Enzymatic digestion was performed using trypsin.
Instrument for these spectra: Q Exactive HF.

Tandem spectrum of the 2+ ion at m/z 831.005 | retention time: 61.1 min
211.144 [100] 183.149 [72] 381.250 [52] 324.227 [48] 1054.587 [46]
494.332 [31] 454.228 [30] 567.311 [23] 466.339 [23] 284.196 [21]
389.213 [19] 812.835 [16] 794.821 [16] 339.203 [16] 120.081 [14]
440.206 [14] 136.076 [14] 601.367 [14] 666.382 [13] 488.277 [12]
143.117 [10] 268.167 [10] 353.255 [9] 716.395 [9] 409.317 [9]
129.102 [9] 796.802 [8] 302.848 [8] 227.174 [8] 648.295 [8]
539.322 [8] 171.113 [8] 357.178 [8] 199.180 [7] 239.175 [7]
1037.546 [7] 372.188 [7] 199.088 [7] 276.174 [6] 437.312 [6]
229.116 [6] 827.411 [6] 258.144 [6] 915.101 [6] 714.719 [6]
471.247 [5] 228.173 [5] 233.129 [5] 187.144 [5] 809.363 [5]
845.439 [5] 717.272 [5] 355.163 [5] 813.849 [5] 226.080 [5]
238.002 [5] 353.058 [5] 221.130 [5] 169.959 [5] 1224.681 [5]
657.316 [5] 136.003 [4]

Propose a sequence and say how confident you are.
* IPIIGIPIQDLVNQK	99%

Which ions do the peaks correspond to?
mz,ion
129.102,y1-H2O+
143.117,int. IG-CO
171.113,int. IG
183.149,a2+
199.180,int. II-CO
211.144,b2+
227.174,int. II
229.116,int. DL
258.144,y2-NH3+
268.167,int. GIP
284.196,int. IIG
324.227,b3+
339.203,int. PIQ
357.178,int. IQD
372.188,y3-NH3+
381.250,int. PIIG
389.213,y3+
409.317,a4+
437.312,b4+
454.228,int. PIQD
466.339,a5+
488.277,y4+
494.332,b5+
567.311,int. PIQDL
601.367,y5+
666.382,int. PIQDLV
716.395,y6+
1054.587,y9+
1224.681,y11+

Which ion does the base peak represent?
You are looking at b2+ at m/z 211.144, which corresponds to the first 2 residues (IP), charge 1+.

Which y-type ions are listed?
y3, y4, y5, y6, y9 and y11.

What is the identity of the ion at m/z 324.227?
m/z 324.227 = b3+; the first 3 residues (IPI), charge 1+.